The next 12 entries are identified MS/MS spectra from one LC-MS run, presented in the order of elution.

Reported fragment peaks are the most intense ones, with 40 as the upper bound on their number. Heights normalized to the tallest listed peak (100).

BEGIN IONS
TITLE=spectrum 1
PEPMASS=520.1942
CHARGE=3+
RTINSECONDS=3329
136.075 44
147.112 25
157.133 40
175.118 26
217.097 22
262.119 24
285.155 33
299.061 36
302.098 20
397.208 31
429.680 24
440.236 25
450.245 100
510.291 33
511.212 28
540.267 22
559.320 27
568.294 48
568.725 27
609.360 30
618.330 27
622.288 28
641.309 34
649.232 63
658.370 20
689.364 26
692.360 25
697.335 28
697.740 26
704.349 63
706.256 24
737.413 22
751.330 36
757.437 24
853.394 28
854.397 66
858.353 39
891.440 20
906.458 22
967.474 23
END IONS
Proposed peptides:
1. FNC[+58.0055]DYC[+58.0055]EGAHQR: fairly confident
Protein match: Beta-eliminating lyase (CLOSTASPAR_04314, C0D4W8)
Fragment assignments: {"175.12": "y1", "440.24": "y3", "568.29": "y5", "697.34": "y6", "858.35": "y7", "429.68": "y7++", "511.21": "y8++", "568.73": "y9++", "649.23": "y10++", "706.26": "y11++", "262.12": "b2", "697.74": "y11-NH3++", "136.08": "immonium Y"}

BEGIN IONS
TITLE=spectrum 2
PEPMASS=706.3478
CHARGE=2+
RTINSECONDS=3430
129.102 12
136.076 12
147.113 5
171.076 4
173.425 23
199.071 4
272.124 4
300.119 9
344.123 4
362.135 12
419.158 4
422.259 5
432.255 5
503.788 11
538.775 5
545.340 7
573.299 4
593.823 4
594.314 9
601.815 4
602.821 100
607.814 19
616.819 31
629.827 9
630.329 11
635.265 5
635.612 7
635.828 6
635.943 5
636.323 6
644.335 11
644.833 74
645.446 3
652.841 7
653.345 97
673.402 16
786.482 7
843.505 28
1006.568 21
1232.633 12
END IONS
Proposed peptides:
1. (+42.01)-M(+15.99)SEYGLQLREK: confident
Mods: acetylation on the N-terminus and oxidation on M1
Protein match: Small ribosomal subunit protein uS4 (rpsD, C0CVG0)
Fragment assignments: {"147.11": "y1", "432.26": "y3", "545.34": "y4", "673.40": "y5", "786.48": "y6", "843.51": "y7", "422.26": "y7++", "1006.57": "y8", "503.79": "y8++", "129.10": "y1-H2O", "602.82": "y10-H2O++", "136.08": "immonium Y"}

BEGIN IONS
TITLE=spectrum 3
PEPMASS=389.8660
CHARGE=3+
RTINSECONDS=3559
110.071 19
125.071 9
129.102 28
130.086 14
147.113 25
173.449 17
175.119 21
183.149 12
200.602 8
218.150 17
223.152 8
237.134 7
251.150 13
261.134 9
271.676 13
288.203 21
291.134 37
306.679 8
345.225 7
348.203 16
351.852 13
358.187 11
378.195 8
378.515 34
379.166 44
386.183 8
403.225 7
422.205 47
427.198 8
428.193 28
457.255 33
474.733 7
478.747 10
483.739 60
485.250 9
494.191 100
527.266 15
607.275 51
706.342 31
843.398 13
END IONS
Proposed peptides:
1. NPIHVIDC[+58.0055]AK: fairly confident
Fragment assignments: {"147.11": "y1", "218.15": "y2", "379.17": "y3", "494.19": "y4", "607.28": "y5", "706.34": "y6", "843.40": "y7", "422.21": "y7++", "478.75": "y8++", "351.85": "y9+++", "129.10": "y1-H2O", "130.09": "y1-NH3", "237.13": "int(HV)", "251.15": "int(IH)", "348.20": "int(PIH)", "110.07": "immonium H"}

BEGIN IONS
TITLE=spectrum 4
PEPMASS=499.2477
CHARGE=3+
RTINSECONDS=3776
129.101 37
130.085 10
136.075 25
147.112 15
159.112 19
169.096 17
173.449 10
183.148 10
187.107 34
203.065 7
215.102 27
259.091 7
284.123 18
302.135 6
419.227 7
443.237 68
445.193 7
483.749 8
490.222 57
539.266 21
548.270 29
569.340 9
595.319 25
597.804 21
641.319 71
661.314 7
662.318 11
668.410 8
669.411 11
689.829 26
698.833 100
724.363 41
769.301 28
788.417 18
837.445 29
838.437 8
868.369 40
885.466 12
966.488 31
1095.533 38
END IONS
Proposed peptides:
1. VDSVEEIEYREK: confident
Mods: none
Fragment assignments: {"147.11": "y1", "595.32": "y4", "724.36": "y5", "837.45": "y6", "419.23": "y6++", "966.49": "y7", "483.75": "y7++", "1095.53": "y8", "548.27": "y8++", "597.80": "y9++", "641.32": "y10++", "698.83": "y11++", "215.10": "b2", "302.14": "b3", "129.10": "y1-H2O", "130.09": "y1-NH3", "539.27": "y8-H2O++", "689.83": "y11-H2O++", "284.12": "b3-H2O", "187.11": "a2", "203.07": "int(DS)", "259.09": "int(EE)", "445.19": "int(SVEE)", "136.08": "immonium Y"}

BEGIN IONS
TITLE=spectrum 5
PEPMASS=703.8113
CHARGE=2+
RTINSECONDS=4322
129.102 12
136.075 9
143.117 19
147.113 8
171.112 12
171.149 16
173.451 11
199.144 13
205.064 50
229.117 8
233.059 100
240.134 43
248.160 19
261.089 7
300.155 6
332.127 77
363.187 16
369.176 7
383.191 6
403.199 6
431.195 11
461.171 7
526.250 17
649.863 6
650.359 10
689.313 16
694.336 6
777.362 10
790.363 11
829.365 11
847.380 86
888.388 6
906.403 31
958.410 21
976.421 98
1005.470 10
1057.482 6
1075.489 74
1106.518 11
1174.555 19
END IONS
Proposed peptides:
1. AC[+58.0055]VVEGTYYDTK: fairly confident
Protein match: Large ribosomal subunit protein uL10 (rplJ, C0DBQ7)
Fragment assignments: {"147.11": "y1", "248.16": "y2", "363.19": "y3", "526.25": "y4", "689.31": "y5", "790.36": "y6", "847.38": "y7", "976.42": "y8", "1075.49": "y9", "1174.56": "y10", "233.06": "b2", "332.13": "b3", "431.20": "b4", "129.10": "y1-H2O", "829.37": "y7-H2O", "958.41": "y8-H2O", "1057.48": "y9-H2O", "205.06": "a2", "403.20": "a4", "171.15": "int(VV-CO)", "199.14": "int(VV)", "229.12": "int(VE)", "261.09": "int(C[+58.0055]V)", "136.08": "immonium Y"}

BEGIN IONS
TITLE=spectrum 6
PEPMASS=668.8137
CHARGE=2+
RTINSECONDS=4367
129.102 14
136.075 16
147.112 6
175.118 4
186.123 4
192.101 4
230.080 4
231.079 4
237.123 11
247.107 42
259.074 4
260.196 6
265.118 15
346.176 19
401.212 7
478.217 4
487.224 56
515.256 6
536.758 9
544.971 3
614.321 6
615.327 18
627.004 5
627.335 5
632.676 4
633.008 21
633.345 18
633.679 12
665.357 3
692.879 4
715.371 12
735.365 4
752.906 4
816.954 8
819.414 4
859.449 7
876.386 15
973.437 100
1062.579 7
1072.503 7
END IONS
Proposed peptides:
1. YTVPC[+58.0055]TVNPER: fairly confident
Protein match: FAD-dependent oxidoreductase (WMQ36_23550, A0ABV1DC47)
Fragment assignments: {"175.12": "y1", "401.21": "y3", "515.26": "y4", "614.32": "y5", "715.37": "y6", "876.39": "y7", "973.44": "y8", "487.22": "y8++", "1072.50": "y9", "536.76": "y9++", "265.12": "b2", "478.22": "y8-H2O++", "247.11": "b2-H2O", "346.18": "b3-H2O", "237.12": "a2", "231.08": "int(PC[+58.0055]-CO)", "259.07": "int(PC[+58.0055])", "136.08": "immonium Y"}

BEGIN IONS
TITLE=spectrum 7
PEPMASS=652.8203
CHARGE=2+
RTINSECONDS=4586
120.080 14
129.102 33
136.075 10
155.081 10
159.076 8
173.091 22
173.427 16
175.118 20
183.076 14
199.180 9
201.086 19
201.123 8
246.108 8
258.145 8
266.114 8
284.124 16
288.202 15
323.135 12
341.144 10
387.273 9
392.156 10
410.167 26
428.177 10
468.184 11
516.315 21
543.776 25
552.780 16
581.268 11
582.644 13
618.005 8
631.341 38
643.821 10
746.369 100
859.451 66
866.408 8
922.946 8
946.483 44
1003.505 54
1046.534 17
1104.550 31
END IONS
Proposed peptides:
1. EATGSLDDEVLR: confident
Mods: none
Protein match: Tex family protein (WMQ36_24735, A0ABV1DCR3)
Fragment assignments: {"175.12": "y1", "288.20": "y2", "387.27": "y3", "516.32": "y4", "631.34": "y5", "746.37": "y6", "859.45": "y7", "946.48": "y8", "1003.51": "y9", "1104.55": "y10", "552.78": "y10++", "201.09": "b2", "543.78": "y10-H2O++", "183.08": "b2-H2O", "284.12": "b3-H2O", "341.14": "b4-H2O", "428.18": "b5-H2O", "173.09": "a2", "643.82": "precursor-H2O++", "159.08": "int(TG)", "201.12": "int(SL)", "246.11": "int(TGS)", "258.15": "int(GSL)"}

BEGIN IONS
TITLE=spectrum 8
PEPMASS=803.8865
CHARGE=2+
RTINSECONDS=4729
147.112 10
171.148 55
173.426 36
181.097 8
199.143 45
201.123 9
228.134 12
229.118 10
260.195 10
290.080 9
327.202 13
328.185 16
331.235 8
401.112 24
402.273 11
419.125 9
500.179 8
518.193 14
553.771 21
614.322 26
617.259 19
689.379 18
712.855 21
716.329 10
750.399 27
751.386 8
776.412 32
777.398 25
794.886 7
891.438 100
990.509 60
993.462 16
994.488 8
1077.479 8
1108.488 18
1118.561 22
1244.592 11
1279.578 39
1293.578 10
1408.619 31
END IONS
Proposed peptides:
1. VVEC[+58.0055]QVDSSAEAALK: fairly confident
Fragment assignments: {"147.11": "y1", "260.20": "y2", "331.24": "y3", "402.27": "y4", "689.38": "y7", "776.41": "y8", "891.44": "y9", "990.51": "y10", "1118.56": "y11", "1279.58": "y12", "1408.62": "y13", "199.14": "b2", "328.19": "b3", "617.26": "b5", "716.33": "b6", "171.15": "a2", "794.89": "precursor-H2O++", "201.12": "int(VE-CO)", "228.13": "int(QV)", "229.12": "int(VE)", "290.08": "int(C[+58.0055]Q)", "401.11": "int(EC[+58.0055]Q-H2O)", "419.13": "int(EC[+58.0055]Q)", "518.19": "int(VEC[+58.0055]Q)"}

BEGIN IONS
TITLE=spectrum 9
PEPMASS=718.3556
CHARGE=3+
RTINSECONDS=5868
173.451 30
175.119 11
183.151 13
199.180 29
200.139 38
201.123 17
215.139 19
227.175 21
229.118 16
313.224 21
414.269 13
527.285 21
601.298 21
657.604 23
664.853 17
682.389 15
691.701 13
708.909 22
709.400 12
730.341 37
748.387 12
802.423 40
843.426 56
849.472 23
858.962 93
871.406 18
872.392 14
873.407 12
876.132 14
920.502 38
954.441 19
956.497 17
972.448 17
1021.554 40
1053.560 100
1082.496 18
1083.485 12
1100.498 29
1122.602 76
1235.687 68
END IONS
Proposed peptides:
1. LDVYHDQTQPLIEYYQK: confident
Mods: none
Fragment assignments: {"601.30": "y4", "730.34": "y5", "843.43": "y6", "1053.56": "y8", "527.29": "y8++", "229.12": "b2", "972.45": "b8", "1100.50": "b9", "1082.50": "b9-H2O", "201.12": "a2"}
Looks chimeric with: AKLTTAEFIEAIK, charge 2, m/z 717.91; its peaks: b2 200.14, b3 313.22, b4 414.27, y7 849.47, y9 1021.55, y10 1122.60, y11 1235.69

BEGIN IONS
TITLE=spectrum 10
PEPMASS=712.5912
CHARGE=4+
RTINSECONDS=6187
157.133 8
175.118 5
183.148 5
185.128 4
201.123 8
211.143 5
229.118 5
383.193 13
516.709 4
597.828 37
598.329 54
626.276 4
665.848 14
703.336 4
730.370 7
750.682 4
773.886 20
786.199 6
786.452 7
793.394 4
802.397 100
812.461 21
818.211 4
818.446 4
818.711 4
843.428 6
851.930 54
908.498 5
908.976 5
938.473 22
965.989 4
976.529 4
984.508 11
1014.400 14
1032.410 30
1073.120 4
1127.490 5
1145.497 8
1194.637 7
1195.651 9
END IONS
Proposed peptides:
1. EAAKDESGEDIVGSEFYNYREIAVR: fairly confident
Mods: none
Protein match: 1,4-alpha-glucan branching enzyme GlgB (glgB, A0ABV1DDE4)
Fragment assignments: {"175.12": "y1", "665.85": "y10++", "730.37": "y11++", "773.89": "y12++", "802.40": "y13++", "851.93": "y14++", "965.99": "y16++", "1032.41": "b10", "516.71": "b10++", "1145.50": "b11", "793.39": "y13-H2O++", "383.19": "b4-NH3", "626.28": "b6-H2O", "1014.40": "b10-H2O", "1127.49": "b11-H2O", "157.13": "int(IA-CO)", "185.13": "int(IA)", "201.12": "int(DI-CO)", "229.12": "int(DI)"}

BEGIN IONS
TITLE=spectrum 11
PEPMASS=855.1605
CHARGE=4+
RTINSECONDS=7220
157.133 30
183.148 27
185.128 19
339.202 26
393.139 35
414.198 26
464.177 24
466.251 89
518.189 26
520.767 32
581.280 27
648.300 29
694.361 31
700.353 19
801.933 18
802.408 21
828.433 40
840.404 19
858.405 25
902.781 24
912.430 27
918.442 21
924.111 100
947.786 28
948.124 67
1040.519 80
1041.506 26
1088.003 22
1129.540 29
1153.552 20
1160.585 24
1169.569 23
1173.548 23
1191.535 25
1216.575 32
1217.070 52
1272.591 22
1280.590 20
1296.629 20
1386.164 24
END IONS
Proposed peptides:
1. ALNDYAPIQSGIM(+15.99)STIHAYTGDQM(+15.99)ILDGPHR: fairly confident
Mods: oxidation on M13 and oxidation on M24
Fragment assignments: {"466.25": "y4", "581.28": "y5", "694.36": "y6", "1088.00": "y19++", "1216.58": "y22++", "1280.59": "y23++", "924.11": "y25+++", "947.79": "y26+++", "185.13": "b2", "414.20": "b4", "648.30": "b6", "157.13": "a2", "339.20": "int(PIQ)", "393.14": "int(NDY)", "464.18": "int(NDYA)", "948.12": "y26+++ 13C", "1217.07": "y22++ 13C"}

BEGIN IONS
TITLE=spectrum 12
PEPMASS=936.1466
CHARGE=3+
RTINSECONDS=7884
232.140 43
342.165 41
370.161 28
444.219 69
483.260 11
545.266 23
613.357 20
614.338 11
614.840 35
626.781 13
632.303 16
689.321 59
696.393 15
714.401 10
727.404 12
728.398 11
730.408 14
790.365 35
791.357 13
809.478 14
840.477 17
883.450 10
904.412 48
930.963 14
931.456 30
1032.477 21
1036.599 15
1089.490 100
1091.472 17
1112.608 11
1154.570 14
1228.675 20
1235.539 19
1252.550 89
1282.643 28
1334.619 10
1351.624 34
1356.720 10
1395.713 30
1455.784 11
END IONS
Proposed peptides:
1. GGIPTTSILTITSNVVYGQNTGSTPDGR: confident
Mods: none
Protein match: Formate acetyltransferase (pflB, A0ABV1D1X5)
Fragment assignments: {"232.14": "y2", "444.22": "y4", "545.27": "y5", "632.30": "y6", "689.32": "y7", "790.37": "y8", "904.41": "y9", "1032.48": "y10", "1089.49": "y11", "1252.55": "y12", "626.78": "y12++", "1351.62": "y13", "727.40": "b8", "840.48": "b9", "1356.72": "b14", "1455.78": "b15", "1235.54": "y12-NH3", "1036.60": "b11-H2O", "613.36": "int(PTTSIL)"}

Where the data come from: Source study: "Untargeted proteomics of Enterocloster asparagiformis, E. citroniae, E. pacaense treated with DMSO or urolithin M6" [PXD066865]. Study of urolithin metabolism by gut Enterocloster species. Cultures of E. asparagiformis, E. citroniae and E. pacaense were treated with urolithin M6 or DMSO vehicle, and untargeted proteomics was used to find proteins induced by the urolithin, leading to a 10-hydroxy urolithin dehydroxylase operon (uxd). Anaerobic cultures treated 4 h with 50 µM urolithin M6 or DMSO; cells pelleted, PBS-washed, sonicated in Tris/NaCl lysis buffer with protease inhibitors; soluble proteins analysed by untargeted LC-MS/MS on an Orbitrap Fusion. Conditions of this sample: material: cell lysate; treatment: vehicle (DMSO); time: 4 h. Proteolytic enzyme: trypsin. Mass spectrometer: Orbitrap Fusion.